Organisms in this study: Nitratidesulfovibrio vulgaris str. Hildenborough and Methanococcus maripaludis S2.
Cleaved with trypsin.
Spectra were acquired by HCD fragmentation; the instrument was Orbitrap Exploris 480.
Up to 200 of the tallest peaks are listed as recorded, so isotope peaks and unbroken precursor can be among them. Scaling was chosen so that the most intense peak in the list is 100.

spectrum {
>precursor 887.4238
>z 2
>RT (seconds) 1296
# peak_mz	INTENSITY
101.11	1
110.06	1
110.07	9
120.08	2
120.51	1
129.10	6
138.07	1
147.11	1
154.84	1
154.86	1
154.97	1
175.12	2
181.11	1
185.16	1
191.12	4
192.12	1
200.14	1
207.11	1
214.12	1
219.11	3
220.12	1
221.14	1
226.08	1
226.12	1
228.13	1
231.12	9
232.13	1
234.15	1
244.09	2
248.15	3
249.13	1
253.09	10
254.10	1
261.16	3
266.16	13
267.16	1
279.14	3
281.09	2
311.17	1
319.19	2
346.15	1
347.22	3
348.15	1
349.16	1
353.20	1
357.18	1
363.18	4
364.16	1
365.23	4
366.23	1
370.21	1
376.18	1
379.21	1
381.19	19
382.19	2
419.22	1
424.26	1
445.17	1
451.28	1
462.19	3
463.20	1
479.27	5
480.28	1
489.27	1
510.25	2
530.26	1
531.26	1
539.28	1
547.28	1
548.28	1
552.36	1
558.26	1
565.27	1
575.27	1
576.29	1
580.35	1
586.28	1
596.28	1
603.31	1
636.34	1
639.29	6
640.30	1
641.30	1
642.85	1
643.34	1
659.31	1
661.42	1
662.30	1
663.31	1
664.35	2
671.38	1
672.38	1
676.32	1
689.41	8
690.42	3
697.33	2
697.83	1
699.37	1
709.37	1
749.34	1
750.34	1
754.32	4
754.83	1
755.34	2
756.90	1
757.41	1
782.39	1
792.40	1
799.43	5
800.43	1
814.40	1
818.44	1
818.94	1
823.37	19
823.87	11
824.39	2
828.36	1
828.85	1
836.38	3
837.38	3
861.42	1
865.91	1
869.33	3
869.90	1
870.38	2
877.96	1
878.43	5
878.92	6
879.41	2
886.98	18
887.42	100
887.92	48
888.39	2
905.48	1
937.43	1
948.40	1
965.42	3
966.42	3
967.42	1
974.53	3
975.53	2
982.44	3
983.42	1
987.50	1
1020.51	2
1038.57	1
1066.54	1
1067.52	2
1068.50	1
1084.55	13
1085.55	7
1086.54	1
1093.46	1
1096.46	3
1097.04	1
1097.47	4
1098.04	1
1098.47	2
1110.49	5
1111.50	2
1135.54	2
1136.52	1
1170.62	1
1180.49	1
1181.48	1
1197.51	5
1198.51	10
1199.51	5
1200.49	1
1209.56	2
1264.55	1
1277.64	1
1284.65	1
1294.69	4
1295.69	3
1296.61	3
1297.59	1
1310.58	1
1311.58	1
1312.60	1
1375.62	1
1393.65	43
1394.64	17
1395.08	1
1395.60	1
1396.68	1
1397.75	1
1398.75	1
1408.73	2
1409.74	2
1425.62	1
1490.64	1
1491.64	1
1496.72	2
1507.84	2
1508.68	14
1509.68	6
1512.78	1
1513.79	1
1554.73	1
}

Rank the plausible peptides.
#1 KHDPSVQIDDEMGFR | near certain, 99%

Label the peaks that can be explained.
mz,ion
175.12,y1
379.21,y3
510.25,y4
639.29,y5
754.32,y6
982.44,y8
1110.49,y9
1209.56,y10
1296.61,y11
1393.65,y12
697.33,y12++
1508.68,y13
754.83,y13++
823.37,y14++
266.16,b2
381.19,b3
565.27,b5
664.35,b6
792.40,b7
905.48,b8
1020.51,b9
1135.54,b10
965.42,y8-NH3
1093.46,y9-NH3
596.28,y10-H2O++
1375.62,y12-H2O
1491.64,y13-NH3
248.15,b2-H2O
249.13,b2-NH3
363.18,b3-H2O
364.16,b3-NH3
101.11,a1
353.20,a3
878.92,p-NH3++
887.42,p++
200.14,int. VQ-CO
228.13,int. VQ
253.09,int. HD
357.18,int. QID
110.07,imm H
120.08,imm F
254.10,int. HD isotope
267.16,b2 isotope
382.19,b3 isotope
640.30,y5 isotope
755.34,y13++ isotope
823.87,y14++ isotope
966.42,y8-NH3 isotope
1111.50,y9 isotope
1394.64,y12 isotope
1509.68,y13 isotope
Likely co-fragmented peptide: HKVNPIPGMPVNIDNK, 2+, precursor 886.98. Ions: y1 147.11, y2 261.16, b3 365.23, y3 376.18, b4 479.27, y4 489.27, b6 689.41, y7 799.43, b9 974.53, y9 987.50, y10 1084.55, y12 1294.69, y13 1408.73